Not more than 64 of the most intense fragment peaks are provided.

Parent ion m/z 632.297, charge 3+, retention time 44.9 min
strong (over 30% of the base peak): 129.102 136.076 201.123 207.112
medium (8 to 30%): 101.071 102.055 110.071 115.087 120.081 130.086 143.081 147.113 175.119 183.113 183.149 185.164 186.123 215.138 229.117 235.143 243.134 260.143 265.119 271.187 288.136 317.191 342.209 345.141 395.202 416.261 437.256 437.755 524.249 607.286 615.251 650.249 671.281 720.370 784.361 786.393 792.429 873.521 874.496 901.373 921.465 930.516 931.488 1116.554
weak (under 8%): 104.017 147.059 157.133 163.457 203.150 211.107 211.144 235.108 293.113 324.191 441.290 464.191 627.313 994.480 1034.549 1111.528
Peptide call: AYQSQHGEPLLM[Oxidation]EYGR
Confidence: 90%
Other possibilities: -
Modified residues: oxidation on M12
Molecular formula: C82H123N23O27S
Matched intensity: 36%
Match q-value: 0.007
Species: Sus scrofa
Ions assigned:
| m/z | ion |
|---|---|
| 101.07 | immonium Q |
| 102.06 | immonium E |
| 110.07 | immonium H |
| 136.08 | immonium Y |
| 175.12 | y1 |
| 207.11 | a2 |
| 235.11 | b2 |
| 395.20 | y3 |
| 524.25 | y4 |
| 607.29 | y5-CH4SO |
| 671.28 | y5 |
| 720.37 | y6-CH4SO |
| 784.36 | y6 |
| 901.37 | b8 |
| 1111.53 | b10 |

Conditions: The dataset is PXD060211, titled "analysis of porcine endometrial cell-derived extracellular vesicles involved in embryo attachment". The sample derives from Sus scrofa domesticus. Conditions of this sample: strain: primary endometrial cells; material: extracellular vesicles from cell culture medium; medium: DMEM without fetal bovine serum. The protein sample was treated with trypsin for digestion. Run on Q Exactive.